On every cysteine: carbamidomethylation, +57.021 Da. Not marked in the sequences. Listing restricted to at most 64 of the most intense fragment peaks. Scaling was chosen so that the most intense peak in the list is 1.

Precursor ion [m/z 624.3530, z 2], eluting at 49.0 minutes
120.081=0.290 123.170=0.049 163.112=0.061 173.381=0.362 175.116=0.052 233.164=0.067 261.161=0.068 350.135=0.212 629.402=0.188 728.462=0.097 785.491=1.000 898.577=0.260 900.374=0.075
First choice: SDFLGVIDLLR (confidence 99%)
Precursor error: -0.6 ppm
Matched intensity: 80%
Bond coverage: 5 of 10
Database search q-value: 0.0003
From protein: Elongation factor G (fusA2, A0A0D8FXL9)
Neutral mass: 1246.691 Da
Identified fragments:
* 785.491 = y7+
* 120.081 = immonium F
* 898.577 = y8+
* 350.135 = b3+
* 629.402 = y5+
* 728.462 = y6+
* 261.161 = int. FL
* 233.164 = int. FL-CO
* 175.116 = y1+

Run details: The sample was prepared from Ferrimicrobium acidiphilum DSM 19497. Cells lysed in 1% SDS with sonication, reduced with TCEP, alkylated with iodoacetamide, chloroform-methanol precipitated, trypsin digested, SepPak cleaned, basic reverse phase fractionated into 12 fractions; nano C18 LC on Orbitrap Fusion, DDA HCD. Conditions of this sample: strain: DSM 19497; material: cells. Protease for the digest: trypsin. Precursors were fragmented using HCD; instrument: Orbitrap Fusion.